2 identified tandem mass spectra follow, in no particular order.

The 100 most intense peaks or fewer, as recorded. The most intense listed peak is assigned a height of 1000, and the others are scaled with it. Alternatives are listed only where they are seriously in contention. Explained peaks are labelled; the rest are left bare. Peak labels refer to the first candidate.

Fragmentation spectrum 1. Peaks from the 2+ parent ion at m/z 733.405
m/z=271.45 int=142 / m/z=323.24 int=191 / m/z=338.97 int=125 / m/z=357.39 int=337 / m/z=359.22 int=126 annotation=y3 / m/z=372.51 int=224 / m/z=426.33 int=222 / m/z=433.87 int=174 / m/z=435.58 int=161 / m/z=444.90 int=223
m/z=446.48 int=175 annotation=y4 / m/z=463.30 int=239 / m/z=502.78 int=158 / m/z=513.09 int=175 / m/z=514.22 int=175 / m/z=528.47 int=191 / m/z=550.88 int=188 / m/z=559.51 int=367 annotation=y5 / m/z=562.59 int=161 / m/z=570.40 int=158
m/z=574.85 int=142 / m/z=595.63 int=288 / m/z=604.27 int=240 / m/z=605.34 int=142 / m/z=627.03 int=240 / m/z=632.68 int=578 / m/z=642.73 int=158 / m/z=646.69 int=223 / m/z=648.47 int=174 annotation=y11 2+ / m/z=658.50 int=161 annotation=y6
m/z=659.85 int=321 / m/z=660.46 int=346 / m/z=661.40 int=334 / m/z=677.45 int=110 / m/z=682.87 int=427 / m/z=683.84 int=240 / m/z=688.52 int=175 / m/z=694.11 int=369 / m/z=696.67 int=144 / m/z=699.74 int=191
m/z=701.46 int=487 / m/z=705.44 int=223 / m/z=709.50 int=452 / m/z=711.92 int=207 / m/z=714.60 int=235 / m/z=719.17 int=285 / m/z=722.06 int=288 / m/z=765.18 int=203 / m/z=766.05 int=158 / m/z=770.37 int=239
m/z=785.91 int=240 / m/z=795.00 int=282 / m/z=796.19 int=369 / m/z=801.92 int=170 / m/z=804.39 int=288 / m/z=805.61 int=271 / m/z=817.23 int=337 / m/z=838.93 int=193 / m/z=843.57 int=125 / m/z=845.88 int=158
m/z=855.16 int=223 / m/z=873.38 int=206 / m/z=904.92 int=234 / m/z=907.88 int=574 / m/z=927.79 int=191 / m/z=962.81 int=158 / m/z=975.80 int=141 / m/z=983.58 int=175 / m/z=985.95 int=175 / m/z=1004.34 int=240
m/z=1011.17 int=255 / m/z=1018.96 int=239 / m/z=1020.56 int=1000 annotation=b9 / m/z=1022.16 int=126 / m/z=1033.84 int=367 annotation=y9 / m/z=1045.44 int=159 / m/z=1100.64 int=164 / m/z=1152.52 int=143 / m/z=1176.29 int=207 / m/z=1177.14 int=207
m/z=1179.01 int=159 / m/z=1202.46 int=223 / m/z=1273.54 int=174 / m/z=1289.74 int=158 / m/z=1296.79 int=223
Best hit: IGFDEVFVISLAR
Probability correct: 0.99
Share of listed intensity explained: 12%
Backbone bonds with an ion: 6 of 12
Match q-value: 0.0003
Protein: Inactive glycosyltransferase 25 family member 3 (CERCAM, Q5T4B2)
Protein's organism: Homo sapiens
Residues whose order the peaks leave open: I1-G2, F3-D4, E5-F7, L11-R13

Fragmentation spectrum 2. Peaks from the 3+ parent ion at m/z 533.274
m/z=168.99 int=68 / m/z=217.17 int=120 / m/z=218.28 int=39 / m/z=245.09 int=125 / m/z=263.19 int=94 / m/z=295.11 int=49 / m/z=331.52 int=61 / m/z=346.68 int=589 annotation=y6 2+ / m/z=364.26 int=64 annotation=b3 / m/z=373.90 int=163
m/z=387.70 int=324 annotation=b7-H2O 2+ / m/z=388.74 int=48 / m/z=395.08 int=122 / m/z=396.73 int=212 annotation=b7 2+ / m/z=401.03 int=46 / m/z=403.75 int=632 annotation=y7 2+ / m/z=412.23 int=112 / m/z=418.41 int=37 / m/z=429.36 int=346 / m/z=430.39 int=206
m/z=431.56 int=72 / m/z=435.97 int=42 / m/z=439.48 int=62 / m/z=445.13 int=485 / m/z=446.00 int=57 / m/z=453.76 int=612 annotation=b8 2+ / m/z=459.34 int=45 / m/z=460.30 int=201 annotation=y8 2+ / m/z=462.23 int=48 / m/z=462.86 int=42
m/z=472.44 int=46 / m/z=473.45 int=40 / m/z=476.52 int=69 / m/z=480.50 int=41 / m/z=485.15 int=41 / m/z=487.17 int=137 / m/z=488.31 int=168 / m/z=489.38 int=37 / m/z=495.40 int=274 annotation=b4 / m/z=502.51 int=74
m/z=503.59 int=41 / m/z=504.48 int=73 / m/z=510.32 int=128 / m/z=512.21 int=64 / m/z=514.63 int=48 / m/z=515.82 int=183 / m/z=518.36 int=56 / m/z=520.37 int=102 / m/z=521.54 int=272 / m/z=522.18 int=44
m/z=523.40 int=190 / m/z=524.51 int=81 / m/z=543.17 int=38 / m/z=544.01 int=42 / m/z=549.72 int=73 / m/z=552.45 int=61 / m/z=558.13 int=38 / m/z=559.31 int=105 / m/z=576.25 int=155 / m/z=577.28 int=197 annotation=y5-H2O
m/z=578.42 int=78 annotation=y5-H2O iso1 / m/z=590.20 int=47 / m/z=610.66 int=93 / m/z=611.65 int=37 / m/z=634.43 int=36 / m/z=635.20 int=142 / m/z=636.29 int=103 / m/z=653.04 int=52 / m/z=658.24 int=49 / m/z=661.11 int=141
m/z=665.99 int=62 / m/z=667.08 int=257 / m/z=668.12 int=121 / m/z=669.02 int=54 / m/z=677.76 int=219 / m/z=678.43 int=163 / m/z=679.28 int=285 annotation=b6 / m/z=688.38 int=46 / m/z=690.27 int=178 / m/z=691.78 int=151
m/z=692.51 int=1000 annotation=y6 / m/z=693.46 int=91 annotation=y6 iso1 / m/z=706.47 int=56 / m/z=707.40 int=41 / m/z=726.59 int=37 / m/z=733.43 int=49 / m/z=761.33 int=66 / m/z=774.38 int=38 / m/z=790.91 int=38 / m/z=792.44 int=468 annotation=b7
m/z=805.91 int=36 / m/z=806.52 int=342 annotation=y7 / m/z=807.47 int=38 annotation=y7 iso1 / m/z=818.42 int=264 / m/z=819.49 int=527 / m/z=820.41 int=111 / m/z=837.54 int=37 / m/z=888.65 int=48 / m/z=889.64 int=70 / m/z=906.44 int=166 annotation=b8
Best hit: IHIMPSLNPDGFEK
Probability correct: 0.95
Share of listed intensity explained: 40%
Backbone bonds with an ion: 5 of 13
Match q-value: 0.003
Protein: Carboxypeptidase E (CPE, P16870)
Protein's organism: Homo sapiens
Residues whose order the peaks leave open: I1-I3, P5-S6, P9-K14

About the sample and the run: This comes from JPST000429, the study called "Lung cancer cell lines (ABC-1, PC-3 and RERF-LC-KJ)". The biological material was derived from Homo sapiens. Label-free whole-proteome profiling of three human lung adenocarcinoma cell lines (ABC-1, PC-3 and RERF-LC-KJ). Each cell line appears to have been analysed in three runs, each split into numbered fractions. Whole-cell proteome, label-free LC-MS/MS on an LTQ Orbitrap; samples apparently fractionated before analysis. The protease used was trypsin. Acquisition: CID on LTQ Orbitrap. Expect fragment mass errors of up to 0.5 m/z.